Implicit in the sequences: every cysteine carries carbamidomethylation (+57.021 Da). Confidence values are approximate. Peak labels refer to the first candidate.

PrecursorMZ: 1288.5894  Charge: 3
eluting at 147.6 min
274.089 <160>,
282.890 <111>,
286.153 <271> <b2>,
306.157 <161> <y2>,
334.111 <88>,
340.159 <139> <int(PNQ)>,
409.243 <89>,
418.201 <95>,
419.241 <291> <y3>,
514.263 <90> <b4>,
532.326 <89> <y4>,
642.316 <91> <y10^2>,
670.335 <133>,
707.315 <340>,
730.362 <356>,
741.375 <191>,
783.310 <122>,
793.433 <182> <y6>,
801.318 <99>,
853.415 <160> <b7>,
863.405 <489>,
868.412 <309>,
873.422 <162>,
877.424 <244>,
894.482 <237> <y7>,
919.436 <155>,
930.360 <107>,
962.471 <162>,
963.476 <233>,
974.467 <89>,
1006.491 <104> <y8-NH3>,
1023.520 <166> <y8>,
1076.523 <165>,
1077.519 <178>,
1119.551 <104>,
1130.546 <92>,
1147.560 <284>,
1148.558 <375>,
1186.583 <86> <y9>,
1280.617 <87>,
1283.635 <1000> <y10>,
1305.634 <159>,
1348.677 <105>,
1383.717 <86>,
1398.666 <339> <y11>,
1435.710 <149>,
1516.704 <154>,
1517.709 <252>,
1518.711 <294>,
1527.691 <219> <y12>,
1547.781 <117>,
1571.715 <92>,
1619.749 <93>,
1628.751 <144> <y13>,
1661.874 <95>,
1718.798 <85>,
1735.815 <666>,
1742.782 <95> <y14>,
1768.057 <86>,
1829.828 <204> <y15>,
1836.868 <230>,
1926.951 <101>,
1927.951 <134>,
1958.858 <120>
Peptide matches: {"VWLDPNQYQQDMTSSIQSNTEDPYETFNIIMR": 0.99}
Mods: none | Monoisotopic mass: 3862.7455 Da | Precursor error: +0.2 ppm | Matched intensity: 34% | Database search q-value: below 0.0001 | Source protein: RNA helicase aquarius (AQR, A0A671V0T6) | Residues: 630-661 | Protein's organism: Sparus aurata

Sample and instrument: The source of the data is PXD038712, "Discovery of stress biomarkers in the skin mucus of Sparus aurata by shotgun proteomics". Biological source: Sparus aurata. Sample details: material: skin mucus; treatment: hypoxia. The peptides result from digestion with trypsin. Instrument of acquisition: Q Exactive.